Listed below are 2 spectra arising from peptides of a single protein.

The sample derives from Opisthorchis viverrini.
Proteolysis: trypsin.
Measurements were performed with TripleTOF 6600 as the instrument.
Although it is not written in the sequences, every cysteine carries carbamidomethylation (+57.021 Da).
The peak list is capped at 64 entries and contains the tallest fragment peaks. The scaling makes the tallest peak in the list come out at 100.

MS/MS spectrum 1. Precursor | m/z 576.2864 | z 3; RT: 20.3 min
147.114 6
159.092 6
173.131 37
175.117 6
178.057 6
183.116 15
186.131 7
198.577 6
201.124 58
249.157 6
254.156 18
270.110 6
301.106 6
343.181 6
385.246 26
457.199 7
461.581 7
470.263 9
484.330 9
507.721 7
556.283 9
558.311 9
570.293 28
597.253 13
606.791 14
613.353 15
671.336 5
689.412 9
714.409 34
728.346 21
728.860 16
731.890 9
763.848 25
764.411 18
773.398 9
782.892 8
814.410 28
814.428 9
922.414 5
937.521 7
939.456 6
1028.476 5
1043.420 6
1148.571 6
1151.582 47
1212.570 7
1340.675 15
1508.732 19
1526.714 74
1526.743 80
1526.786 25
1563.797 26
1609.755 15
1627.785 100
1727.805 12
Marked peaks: 175.12 y(1) +R, 484.33 y(4) +VPL, 714.41 y(6) +TE, 1212.57 y(10), 606.79 y(10)²⁺, 1340.68 y(11) +K, 728.35 y(12)²⁺ +D, 1526.74 y(13) +A, 1627.79 y(14) +T, 814.41 y(14)²⁺, 201.12 b(2) +VT, 1508.73 y(13)-H2O, 1609.76 y(14)-H2O, 183.12 b(2)-H2O, 173.13 a(2), 570.29 parent-H2O³⁺
Proposed peptide: VTADKFM[+15.9949]GM[+15.9949]TEVPLR
Estimated confidence: near certain

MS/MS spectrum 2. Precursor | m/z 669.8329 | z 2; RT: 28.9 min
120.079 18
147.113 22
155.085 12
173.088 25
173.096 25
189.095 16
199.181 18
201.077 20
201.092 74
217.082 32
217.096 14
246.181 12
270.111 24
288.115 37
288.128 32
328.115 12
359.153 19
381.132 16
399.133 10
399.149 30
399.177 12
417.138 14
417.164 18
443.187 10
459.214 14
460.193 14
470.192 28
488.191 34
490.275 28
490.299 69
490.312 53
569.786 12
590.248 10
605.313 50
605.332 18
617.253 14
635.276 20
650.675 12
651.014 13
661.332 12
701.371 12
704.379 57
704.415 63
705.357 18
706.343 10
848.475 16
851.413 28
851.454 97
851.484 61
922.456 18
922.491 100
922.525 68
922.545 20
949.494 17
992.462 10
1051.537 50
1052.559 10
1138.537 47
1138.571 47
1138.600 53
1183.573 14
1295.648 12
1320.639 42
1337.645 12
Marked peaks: 147.11 y(1) +K, 246.18 y(2) +V, 490.30 y(4) +PF, 605.33 y(5) +D, 704.38 y(6) +V, 851.45 y(7) +F, 922.49 y(8) +A, 1051.54 y(9) +E, 1138.57 y(10) +S, 569.79 y(10)²⁺, 288.12 b(3) +AES, 417.16 b(4) +E, 488.19 b(5) +A, 635.28 b(6) +F, 270.11 b(3)-H2O, 399.15 b(4)-H2O, 470.19 b(5)-H2O, 617.25 b(6)-H2O, 173.09 a(2), 661.33 parent-NH3²⁺, 120.08 imm(F)
Proposed peptide: AESEAFVDPFVK
Estimated confidence: near certain

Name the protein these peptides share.
C2 domain-containing protein (T265_03596, A0A074ZR69).